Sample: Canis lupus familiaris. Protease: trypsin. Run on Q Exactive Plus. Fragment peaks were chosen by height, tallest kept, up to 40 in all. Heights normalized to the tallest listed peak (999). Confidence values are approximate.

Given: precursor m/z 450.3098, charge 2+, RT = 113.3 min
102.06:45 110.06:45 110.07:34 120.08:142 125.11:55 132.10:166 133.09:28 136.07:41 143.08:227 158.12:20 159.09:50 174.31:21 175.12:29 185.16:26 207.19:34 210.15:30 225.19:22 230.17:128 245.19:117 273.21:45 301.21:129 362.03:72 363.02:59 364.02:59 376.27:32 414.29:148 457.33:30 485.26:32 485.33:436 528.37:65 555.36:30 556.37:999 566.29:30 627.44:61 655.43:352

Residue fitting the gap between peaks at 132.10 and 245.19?
The spacing of 113.09 matches leucine or isoleucine (L/I), whose residue mass is 113.08.

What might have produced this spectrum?
[TMT6plex]-ALAAVLL
Estimated confidence: high

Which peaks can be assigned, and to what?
[(556.37, "b4"), (485.33, "b3"), (655.43, "b5"), (143.08, "internal AA"), (132.10, "y1"), (414.29, "b2"), (301.21, "b1"), (230.17, "tag ion"), (245.19, "y2"), (528.37, "a4"), (627.44, "a5"), (273.21, "a1"), (457.33, "a3")]

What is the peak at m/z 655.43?
Ion b5 is the peak at m/z 655.43: the first 5 residues (ALAAV), charge 1+.